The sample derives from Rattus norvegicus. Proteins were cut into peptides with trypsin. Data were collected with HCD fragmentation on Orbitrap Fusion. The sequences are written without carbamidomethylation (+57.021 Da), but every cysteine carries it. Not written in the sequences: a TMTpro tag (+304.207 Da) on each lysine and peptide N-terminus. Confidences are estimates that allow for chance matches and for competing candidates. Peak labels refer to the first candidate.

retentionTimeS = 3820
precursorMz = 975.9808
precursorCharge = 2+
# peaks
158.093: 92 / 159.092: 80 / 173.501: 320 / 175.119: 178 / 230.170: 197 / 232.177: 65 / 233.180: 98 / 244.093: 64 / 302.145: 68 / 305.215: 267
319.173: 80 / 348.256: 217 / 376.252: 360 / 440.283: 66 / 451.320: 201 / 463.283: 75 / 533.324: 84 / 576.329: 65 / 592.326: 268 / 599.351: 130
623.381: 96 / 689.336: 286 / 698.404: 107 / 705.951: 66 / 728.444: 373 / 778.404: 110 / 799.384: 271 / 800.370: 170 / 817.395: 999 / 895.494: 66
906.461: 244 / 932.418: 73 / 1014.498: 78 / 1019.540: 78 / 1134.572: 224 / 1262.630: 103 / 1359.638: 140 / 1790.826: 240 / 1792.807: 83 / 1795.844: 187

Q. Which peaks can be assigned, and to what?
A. 175.119 = y1 +R, 319.173 = y3 +SG, 689.336 = y6 +PSW, 817.395 = y7 +Q, 932.418 = y8 +D, 1359.638 = y11 +WQL, 376.252 = b1 +A, 463.283 = b2 +S, 592.326 = b3 +E, 778.404 = b4 +W, 906.461 = b5 +Q, 1019.540 = b6 +L, 1134.572 = b7 +D, 1262.630 = b8 +Q, 158.093 = y1-NH3, 302.145 = y3-NH3, 799.384 = y7-H2O, 800.370 = y7-NH3, 348.256 = a1, 244.093 = int DQ, 159.092 = imm(W), 305.215 = tag ion

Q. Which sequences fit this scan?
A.
1. ASEWQLDQPSWSGR | 99%

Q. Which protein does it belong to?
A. Adaptin ear-binding coat-associated protein 2 (Necap2, Q6P756), residues 32 to 45.